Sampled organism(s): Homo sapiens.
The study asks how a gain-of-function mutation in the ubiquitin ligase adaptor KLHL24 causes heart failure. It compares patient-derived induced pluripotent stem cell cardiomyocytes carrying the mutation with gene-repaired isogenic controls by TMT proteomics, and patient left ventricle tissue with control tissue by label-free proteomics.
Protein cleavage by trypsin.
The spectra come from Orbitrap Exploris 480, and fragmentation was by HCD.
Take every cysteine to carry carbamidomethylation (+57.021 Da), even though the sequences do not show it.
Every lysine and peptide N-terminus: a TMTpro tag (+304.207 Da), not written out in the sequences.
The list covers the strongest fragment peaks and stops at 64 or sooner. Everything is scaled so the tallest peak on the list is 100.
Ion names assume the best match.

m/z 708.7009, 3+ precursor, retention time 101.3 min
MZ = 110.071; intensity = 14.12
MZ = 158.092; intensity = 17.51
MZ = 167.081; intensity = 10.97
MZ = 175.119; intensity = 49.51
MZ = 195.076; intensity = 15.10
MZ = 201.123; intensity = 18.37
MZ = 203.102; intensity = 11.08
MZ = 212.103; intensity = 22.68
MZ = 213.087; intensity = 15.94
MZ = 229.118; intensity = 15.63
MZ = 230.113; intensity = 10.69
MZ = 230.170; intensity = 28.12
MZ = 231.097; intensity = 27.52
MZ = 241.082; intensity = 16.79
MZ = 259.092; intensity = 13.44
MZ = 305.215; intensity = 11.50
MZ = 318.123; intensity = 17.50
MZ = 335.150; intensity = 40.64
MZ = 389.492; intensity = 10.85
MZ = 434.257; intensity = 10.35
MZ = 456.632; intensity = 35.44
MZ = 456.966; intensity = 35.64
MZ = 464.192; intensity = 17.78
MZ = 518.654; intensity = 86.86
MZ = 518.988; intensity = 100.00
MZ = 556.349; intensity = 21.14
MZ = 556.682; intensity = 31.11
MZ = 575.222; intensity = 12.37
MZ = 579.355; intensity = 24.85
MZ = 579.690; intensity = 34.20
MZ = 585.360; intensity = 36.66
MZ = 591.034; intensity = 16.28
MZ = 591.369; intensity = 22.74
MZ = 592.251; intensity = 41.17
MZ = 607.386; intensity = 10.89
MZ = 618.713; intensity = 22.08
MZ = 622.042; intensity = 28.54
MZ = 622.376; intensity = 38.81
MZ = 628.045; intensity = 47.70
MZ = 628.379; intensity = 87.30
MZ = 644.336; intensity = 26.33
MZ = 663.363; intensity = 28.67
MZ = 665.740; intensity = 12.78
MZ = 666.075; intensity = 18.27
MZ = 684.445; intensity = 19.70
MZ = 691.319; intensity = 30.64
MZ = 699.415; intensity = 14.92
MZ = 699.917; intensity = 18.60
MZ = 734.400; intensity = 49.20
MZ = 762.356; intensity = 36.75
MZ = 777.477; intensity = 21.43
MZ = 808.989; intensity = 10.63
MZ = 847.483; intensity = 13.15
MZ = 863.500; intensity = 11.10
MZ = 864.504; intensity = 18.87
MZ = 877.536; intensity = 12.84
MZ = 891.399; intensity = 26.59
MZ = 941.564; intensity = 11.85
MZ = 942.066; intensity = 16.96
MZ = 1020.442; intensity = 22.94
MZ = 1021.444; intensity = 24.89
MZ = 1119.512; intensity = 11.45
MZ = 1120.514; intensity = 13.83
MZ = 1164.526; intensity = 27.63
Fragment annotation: 175.12 = y1 +R, 1164.53 = y9, 434.26 = b1 +E, 663.36 = b3 +TQ, 734.40 = b4 +A, 847.48 = b5 +I, 158.09 = y1-NH3, 110.07 = imm(H), 305.22 = tag ion
Candidate peptides:
1. ETQAILPMQFHSFDR, probability 90%
Calculated monoisotopic mass: 2123.0794 Da | Error: +0.7 ppm | Share of listed intensity explained: 14% | Observed mass: 2123.081 Da | Residues the ladder does not order: T2-Q3, P7-D14